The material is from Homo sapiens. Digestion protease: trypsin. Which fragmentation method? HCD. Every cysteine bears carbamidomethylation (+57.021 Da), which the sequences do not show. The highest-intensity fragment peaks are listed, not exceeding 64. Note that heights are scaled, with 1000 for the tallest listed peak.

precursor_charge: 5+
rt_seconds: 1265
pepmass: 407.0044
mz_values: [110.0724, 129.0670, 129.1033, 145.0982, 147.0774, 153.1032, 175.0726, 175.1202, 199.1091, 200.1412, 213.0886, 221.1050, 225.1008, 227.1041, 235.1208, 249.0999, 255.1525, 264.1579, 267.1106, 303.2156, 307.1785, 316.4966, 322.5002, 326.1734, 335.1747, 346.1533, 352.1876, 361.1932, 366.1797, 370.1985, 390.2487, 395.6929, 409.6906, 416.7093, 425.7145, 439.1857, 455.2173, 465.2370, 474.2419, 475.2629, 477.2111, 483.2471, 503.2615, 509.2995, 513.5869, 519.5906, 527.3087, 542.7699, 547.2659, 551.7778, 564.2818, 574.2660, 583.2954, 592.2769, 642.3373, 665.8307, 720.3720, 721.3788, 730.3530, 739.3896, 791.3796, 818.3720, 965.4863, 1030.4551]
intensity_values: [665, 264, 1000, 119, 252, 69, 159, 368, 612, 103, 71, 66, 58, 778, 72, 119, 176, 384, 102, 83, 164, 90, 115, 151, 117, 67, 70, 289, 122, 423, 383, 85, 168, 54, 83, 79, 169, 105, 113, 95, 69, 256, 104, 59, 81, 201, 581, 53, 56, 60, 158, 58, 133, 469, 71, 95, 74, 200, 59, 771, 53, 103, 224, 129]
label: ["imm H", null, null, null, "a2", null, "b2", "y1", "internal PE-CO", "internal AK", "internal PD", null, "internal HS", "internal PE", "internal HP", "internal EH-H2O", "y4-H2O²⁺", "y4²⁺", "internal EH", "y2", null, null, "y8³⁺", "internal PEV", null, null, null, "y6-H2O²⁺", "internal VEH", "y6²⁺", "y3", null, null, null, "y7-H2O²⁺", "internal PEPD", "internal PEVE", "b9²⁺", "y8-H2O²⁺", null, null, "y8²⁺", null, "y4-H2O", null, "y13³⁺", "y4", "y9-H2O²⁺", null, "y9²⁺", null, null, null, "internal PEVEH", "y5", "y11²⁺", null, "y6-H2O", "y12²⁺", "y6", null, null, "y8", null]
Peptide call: SSTAKPEVEHPEPDHSKR 99%
Mods: none
Calculated monoisotopic mass: 2029.9817 Da
Matched intensity: 73%
Source protein: Grainyhead-like protein 1 homolog (GRHL1, Q9NZI5)
Position in protein: 76-93
Protein's organism: Homo sapiens
Neutral mass: 2029.986 Da
Residues the ladder does not order: T3-K5, V8-E9, P11-E12